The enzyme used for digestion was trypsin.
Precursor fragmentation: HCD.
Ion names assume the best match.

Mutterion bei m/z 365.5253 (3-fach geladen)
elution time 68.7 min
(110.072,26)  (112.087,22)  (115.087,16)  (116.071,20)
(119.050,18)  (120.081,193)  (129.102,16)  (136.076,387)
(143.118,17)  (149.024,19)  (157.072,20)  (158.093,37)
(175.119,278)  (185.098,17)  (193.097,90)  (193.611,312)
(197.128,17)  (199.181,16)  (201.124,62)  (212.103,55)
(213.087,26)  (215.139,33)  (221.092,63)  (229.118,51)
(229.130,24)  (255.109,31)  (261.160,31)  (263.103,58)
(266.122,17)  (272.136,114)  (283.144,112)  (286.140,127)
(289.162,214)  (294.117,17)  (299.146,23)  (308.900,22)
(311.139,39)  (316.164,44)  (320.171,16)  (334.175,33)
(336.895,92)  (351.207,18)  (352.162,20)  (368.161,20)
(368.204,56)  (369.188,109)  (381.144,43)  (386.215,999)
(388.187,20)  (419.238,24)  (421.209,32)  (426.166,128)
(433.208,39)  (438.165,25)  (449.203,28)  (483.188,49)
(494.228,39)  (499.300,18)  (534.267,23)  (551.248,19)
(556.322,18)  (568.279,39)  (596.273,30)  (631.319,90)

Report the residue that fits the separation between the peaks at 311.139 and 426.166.
For a gap of 115.027, the match is aspartate (D), with residue mass 115.027.

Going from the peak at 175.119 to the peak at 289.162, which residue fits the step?
Here the gap is 114.043, a match for asparagine (N) with its residue mass of 114.043.

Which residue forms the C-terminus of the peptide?
R, arginine.

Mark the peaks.
- 175.12: y1
- 289.16: y2
- 386.22: y3
- 193.61: y3++
- 499.30: y4
- 556.32: y5
- 311.14: b2
- 426.17: b3
- 596.27: b5
- 158.09: y1-NH3
- 272.14: y2-NH3
- 368.20: y3-H2O
- 369.19: y3-NH3
- 185.10: y3-NH3++
- 283.14: a2
- 568.28: a5
- 201.12: DL-CO internal
- 212.10: PN internal
- 229.12: DL internal
- 263.10: FD internal
- 286.14: DLG internal
- 433.21: FDLG internal
- 112.09: imm. R-NH3
- 120.08: imm. F
- 136.08: imm. Y

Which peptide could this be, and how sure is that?
YFDLGLPNR (prob. 99%)

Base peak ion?
m/z: 386.215 | Ion: y3 | Description: the last 3 residues (PNR), charge 1+

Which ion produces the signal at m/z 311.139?
m/z 311.139 is due to b2, that is, the first 2 residues (YF), charge 1+.

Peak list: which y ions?
y1, y2, y3, y4 and y5.

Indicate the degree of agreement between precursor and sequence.
Theoretical m/z 365.5258; mass error -1.4 ppm.